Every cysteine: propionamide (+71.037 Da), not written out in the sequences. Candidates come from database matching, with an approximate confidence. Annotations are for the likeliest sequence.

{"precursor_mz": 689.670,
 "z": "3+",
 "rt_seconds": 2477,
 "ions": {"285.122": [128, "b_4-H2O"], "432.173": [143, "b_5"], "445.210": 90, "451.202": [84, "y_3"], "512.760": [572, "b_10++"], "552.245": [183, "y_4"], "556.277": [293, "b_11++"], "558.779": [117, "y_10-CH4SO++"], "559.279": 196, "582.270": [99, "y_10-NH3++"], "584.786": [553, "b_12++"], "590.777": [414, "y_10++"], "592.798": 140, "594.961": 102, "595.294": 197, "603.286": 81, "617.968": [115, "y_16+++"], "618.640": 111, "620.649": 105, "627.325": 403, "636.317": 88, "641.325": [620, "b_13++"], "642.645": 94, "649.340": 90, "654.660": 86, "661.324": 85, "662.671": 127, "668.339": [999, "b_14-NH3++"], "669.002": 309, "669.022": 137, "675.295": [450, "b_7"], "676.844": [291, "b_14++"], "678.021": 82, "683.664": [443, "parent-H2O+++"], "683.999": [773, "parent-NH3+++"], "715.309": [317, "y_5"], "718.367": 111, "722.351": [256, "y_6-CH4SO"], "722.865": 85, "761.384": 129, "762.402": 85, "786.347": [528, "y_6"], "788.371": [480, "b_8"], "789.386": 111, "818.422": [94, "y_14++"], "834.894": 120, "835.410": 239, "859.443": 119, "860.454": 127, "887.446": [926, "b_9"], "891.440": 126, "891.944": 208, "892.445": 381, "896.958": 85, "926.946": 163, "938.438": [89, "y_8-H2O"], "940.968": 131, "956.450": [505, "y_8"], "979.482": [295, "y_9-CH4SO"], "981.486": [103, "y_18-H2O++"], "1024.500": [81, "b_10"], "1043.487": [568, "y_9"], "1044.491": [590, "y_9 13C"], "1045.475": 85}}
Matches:
1. SGASEKDIVHSGLAYTM[Oxidation]ER [near certain, 99%]
Modified residues: oxidation on M17; Formula: C86H139N25O32S; Theoretical neutral mass: 2065.9739 Da; Matched intensity: 70%; Bond coverage: 12 of 18; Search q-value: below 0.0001; Observed mass: 2065.988 Da; Cleavage: one end was not made by the enzyme; Order taken from the database: S1-A3, S4-E5, K6-D7, M17-R19

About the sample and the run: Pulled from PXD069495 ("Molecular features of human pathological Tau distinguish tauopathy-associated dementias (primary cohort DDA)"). The sample was prepared from Homo sapiens. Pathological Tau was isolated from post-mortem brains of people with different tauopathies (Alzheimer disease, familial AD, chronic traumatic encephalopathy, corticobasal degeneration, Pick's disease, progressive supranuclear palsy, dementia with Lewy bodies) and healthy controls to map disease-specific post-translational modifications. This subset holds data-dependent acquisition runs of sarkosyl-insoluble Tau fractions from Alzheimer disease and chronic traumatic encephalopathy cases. Recorded for this sample: material: cerebral cortex; clinical group: Alzheimer disease; extract: sarkosyl-insoluble fraction. The proteins had been digested by trypsin. The instrument in this experiment was timsTOF Pro.